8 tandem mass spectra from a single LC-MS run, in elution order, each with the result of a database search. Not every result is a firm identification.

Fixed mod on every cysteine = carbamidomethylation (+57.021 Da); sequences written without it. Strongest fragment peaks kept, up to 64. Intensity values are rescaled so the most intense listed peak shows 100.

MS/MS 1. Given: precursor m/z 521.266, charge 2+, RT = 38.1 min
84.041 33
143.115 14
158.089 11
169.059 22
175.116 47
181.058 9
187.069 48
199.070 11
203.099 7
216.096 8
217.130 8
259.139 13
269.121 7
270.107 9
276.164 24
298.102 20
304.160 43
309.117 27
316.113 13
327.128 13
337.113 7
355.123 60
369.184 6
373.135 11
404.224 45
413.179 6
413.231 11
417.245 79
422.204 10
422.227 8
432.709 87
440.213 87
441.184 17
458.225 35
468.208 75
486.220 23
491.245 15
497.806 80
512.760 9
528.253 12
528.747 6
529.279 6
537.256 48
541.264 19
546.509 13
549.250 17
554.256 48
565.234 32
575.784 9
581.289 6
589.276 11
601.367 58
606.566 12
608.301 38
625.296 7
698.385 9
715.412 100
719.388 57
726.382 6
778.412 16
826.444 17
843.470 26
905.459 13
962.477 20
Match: ES(-h2o)QNLAIER
Certainty: 0.50
Next best: E(-h2o)SQNLAIER [0.40]
The peaks do not settle the modification site.
Assignments, assuming the first:
715.412: y6
417.245: y3
601.367: y5
554.256: b5
175.116: y1
304.160: y2
309.117: b3-H2O
843.470: y7
826.444: y7-NH3
327.128: b3
199.070: b2
413.231: y7-H2O 2+
698.385: y6-NH3
181.058: b2-H2O
512.760: p-NH3 2+
625.296: b6

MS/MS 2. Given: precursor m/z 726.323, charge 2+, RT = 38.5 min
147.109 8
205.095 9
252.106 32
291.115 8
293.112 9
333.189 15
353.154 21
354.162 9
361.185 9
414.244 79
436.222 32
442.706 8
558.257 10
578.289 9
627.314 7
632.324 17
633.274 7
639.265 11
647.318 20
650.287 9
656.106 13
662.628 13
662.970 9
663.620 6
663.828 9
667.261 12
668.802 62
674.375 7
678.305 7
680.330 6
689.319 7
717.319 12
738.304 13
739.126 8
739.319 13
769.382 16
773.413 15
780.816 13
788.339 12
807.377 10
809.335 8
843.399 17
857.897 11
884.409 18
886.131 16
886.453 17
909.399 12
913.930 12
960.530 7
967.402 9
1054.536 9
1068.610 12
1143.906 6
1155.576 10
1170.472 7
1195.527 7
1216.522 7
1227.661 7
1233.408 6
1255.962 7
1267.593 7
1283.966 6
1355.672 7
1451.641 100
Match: ESAASYGVEPN(deam)GGGR
Certainty: 0.40
Next best: ELGKYYM(ox)DMTGK [0.05]
More than one peptide fits the precursor and some of the fragments.
Assignments, assuming the first:
1451.641: p
843.399: y9
717.319: p-H2O 2+
558.257: y6

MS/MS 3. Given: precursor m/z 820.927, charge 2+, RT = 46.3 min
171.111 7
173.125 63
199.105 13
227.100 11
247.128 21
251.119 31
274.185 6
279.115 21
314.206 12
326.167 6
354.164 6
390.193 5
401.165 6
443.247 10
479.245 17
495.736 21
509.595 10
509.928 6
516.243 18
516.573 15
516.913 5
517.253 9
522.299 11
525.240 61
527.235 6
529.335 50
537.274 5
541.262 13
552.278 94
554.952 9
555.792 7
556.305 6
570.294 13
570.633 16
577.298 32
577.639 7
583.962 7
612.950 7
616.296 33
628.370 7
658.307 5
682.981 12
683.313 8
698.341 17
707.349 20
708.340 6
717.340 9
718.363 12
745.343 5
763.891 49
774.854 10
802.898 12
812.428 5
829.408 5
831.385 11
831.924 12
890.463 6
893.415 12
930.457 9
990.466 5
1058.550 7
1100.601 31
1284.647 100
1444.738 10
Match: PVTNEPIGTTEQNLK
Certainty: 0.25
Assignments:
763.891: y14-NH3 2+
1100.601: y10
541.262: b5
1444.738: y13
890.463: y8
812.428: p-NH3 2+

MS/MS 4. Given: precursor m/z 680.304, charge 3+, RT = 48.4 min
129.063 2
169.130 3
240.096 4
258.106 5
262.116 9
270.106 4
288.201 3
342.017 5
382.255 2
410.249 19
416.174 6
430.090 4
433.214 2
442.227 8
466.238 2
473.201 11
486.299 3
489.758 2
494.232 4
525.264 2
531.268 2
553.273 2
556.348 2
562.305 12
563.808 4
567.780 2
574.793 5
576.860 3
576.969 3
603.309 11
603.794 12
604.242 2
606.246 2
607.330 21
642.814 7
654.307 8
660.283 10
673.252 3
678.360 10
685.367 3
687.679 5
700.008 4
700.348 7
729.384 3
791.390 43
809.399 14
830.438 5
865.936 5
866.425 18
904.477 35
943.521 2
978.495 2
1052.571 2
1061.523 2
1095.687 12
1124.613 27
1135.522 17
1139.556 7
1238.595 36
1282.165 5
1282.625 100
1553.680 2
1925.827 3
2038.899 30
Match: LGGEEN(deam)GGIIYGDHQYCR
Certainty: 0.25
Assignments:
2038.899: p
654.307: y10-NH3 2+
1925.827: y17
1553.680: y13

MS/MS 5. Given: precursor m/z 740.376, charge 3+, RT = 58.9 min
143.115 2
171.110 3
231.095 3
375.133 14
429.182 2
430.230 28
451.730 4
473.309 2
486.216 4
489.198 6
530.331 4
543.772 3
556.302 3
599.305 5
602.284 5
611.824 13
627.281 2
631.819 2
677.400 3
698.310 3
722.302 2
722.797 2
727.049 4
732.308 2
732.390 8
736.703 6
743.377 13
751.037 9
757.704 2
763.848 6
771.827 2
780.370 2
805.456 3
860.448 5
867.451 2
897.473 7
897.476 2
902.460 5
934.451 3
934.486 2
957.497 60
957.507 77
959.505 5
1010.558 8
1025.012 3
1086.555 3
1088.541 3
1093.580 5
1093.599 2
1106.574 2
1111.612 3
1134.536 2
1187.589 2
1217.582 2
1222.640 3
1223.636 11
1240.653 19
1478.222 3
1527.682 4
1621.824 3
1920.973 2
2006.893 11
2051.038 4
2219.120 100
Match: VAEGEIGGLALTEPGAGSDAAAIK with a sodium ion in place of a proton (+21.982 Da) (unlocalised)
Certainty: 0.40
Assignments:
2219.120: p
957.497: y11
732.390: y8
1010.558: b11
897.473: b10
599.305: b6
860.448: y10
1093.580: b12-H2O
486.216: b5
171.110: b2
1025.012: y22 2+
1111.612: b12
143.115: a2
473.309: y5
867.451: y19 2+

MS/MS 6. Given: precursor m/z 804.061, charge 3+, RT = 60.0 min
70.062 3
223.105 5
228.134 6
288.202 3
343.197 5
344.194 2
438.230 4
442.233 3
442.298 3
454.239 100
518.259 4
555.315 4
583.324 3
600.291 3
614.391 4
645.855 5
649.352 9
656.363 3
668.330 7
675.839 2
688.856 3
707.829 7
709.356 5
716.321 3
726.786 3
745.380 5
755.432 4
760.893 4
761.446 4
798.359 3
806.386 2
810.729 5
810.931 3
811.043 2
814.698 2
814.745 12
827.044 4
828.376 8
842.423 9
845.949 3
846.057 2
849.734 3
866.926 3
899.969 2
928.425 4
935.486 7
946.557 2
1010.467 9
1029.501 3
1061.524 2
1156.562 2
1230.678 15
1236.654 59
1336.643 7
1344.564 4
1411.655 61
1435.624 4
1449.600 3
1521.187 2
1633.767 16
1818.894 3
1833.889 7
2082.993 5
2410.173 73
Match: VDINITVGGPQGGGIDTSSNMISR plus a sodium ion in place of a proton (+21.982 Da), site not determined
Certainty: 0.35
Assignments:
2410.173: p
828.376: y17 2+
2082.993: y21
555.315: b5
755.432: b7
442.233: b4
656.363: b6

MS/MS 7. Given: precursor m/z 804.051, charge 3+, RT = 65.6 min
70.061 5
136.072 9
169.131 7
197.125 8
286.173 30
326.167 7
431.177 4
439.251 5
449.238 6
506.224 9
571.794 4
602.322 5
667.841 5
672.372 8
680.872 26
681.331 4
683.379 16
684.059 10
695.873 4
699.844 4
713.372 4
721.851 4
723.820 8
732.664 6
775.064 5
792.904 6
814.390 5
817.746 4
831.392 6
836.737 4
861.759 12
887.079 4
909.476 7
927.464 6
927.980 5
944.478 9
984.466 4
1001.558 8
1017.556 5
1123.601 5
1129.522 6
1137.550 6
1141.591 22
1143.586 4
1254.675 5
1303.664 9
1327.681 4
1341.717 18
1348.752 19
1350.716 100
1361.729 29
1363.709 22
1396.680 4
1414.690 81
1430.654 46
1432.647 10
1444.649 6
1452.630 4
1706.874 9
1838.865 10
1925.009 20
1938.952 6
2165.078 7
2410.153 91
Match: MNKGIATLCHGGGGGHSMAIEVVN
Certainty: 0.25
Next best: NMNLVGNDLNVQIQDNINTMK + a sodium ion in place of a proton (+21.982 Da) (site open) [0.15]
More than one peptide fits the precursor and some of the fragments.
Assignments, assuming the first:
2410.153: p
2165.078: y22

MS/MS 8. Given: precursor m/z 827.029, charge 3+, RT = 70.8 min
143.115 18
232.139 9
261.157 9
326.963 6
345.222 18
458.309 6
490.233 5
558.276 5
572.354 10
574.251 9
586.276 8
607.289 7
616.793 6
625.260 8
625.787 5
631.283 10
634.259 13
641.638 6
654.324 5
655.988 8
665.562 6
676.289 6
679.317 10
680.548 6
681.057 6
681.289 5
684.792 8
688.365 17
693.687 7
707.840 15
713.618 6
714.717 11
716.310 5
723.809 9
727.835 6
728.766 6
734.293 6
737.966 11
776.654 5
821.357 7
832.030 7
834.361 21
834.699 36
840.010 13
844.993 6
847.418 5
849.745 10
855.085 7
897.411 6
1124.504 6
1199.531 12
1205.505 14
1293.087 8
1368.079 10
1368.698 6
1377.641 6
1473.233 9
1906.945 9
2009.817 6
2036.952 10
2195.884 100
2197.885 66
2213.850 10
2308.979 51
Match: GLIGEGYSIFDCPNCGENIIGR, carrying a potassium ion in place of a proton (+37.956 Da) at an undetermined site
Certainty: 0.40
Assignments:
2195.884: y19
2308.979: y20
345.222: y3
572.354: y5
232.139: y2
821.357: p-NH3 3+
458.309: y4
2009.817: y17

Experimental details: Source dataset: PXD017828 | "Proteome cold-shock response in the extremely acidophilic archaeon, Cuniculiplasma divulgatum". Organism(s): Cuniculiplasma divulgatum. Proteins were digested with trypsin.